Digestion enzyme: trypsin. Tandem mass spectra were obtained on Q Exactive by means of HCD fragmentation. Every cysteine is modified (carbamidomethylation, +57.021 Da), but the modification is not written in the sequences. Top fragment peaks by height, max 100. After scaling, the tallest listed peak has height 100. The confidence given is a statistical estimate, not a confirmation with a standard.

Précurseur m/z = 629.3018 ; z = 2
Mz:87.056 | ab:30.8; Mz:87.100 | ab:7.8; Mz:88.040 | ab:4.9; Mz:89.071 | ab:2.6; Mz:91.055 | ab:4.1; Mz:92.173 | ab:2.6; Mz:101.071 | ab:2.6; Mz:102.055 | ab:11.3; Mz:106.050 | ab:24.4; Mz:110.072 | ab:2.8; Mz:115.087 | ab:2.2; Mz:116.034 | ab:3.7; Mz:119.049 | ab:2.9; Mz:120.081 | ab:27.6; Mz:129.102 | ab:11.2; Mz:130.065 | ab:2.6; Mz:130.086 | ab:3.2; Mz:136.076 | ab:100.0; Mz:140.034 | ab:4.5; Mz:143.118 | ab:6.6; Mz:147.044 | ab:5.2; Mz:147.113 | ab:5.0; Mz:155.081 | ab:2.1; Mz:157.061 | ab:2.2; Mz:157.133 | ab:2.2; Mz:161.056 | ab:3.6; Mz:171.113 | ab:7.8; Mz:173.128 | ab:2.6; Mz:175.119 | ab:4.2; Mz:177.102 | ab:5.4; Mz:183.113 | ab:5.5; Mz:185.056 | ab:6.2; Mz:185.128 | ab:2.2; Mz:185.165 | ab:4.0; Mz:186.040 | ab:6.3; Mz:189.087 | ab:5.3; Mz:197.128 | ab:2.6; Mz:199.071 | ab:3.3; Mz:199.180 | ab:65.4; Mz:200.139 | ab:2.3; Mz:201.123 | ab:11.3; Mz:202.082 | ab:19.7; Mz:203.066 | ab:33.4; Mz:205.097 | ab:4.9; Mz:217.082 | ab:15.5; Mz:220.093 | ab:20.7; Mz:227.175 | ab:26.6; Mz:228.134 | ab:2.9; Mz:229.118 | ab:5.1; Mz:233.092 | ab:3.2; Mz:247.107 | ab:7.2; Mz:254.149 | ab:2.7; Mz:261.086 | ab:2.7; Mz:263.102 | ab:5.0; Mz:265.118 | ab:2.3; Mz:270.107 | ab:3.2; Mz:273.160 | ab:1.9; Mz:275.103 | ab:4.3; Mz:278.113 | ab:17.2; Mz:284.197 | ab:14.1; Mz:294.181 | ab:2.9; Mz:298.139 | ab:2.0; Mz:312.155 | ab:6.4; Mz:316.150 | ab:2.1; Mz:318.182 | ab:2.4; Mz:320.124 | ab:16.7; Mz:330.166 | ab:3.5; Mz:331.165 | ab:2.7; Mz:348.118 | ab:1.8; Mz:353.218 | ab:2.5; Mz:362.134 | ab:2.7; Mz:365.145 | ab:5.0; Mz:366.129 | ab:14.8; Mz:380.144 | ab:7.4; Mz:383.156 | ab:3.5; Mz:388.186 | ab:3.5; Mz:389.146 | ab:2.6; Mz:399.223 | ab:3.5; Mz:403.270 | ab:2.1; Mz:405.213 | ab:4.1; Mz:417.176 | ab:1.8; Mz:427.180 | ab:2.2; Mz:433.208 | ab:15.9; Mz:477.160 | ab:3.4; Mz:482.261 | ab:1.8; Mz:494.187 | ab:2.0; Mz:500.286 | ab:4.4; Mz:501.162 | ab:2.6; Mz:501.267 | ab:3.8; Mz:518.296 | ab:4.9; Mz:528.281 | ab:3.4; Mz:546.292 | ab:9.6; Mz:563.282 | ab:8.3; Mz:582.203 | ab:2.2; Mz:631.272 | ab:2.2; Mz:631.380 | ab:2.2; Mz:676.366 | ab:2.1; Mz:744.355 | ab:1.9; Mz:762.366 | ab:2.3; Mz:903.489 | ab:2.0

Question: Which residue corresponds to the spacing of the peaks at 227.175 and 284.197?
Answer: It works out to 57.022, which fits glycine (G) (residue mass 57.021).

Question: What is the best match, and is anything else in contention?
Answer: LLGFDISEYNS
Certainty: 0.99

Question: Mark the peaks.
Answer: 106.050 = y1+ | 220.093 = y2+ | 383.156 = y3+ | 227.175 = b2+ | 284.197 = b3+ | 546.292 = b5+ | 88.040 = y1-H2O+ | 202.082 = y2-H2O+ | 203.066 = y2-NH3+ | 365.145 = y3-H2O+ | 366.129 = y3-NH3+ | 494.187 = y4-H2O+ | 582.203 = y5-NH3+ | 528.281 = b5-H2O+ | 199.180 = a2+ | 518.296 = a5+ | 143.118 = internal LG-CO | 171.113 = internal LG | 173.128 = internal IS-CO | 177.102 = internal GF-CO | 183.113 = internal IS-H2O | 189.087 = internal SE-CO | 199.071 = internal SE-H2O | 201.123 = internal IS | 205.097 = internal GF | 217.082 = internal SE | 229.118 = internal DI | 263.102 = internal FD | 278.113 = internal YN | 298.139 = internal DIS-H2O | 312.155 = internal ISE-H2O | 316.150 = internal DIS | 318.182 = internal LGF | 320.124 = internal GFD | 330.166 = internal ISE | 362.134 = internal SEY-H2O | 380.144 = internal SEY | 433.208 = internal LGFD | 87.056 = N immonium | 102.055 = E immonium | 120.081 = F immonium | 136.076 = Y immonium

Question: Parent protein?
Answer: Catalase (catA, Q3LSM1), residues 473 to 483.

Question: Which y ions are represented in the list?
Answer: y1, y2 and y3.